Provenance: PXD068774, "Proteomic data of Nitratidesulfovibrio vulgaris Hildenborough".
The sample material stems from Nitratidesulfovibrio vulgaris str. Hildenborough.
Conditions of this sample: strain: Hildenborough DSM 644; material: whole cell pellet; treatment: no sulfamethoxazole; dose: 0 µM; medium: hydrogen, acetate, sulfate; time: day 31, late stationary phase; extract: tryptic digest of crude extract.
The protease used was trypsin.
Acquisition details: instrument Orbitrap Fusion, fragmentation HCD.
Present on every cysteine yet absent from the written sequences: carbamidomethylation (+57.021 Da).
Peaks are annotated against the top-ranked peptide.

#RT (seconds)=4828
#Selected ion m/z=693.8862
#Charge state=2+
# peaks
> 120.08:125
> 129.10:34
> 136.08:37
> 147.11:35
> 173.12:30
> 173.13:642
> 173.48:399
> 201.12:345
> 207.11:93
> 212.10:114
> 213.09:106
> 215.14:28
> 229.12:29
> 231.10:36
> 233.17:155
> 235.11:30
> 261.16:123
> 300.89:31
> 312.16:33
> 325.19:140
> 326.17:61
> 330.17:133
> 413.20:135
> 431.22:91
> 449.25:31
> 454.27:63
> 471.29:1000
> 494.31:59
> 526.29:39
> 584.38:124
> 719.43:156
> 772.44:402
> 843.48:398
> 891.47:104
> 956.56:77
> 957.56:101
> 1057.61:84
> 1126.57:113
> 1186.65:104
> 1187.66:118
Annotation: y1 +K 147.11, y4 +PNL 471.29, y5 +I 584.38, y7 +GM 772.44, y8 +A 843.48, y9 +L 956.56, y10 +T 1057.61, y11 +E 1186.65, b2 +TV 201.12, b3 +E 330.17, b4 +T 431.22, y1-H2O 129.10, y4-NH3 454.27, b3-H2O 312.16, b4-H2O 413.20, b5-H2O 526.29, a2 173.13, PN internal 212.10, ET-H2O internal 213.09, TL internal 215.14, VE internal 229.12, ET internal 231.10, IPN internal 325.19, y11 13C 1187.66
Putative peptide: TVETLAGMIPNLK
Estimated confidence: confident
Mods: none | Elemental formula: C61H107N15O19S | Error: -0.7 ppm | Matched intensity: 72% | Observed mass: 1385.758 Da | Stretches of unproven order: T1-V2, G7-M8, P10-L12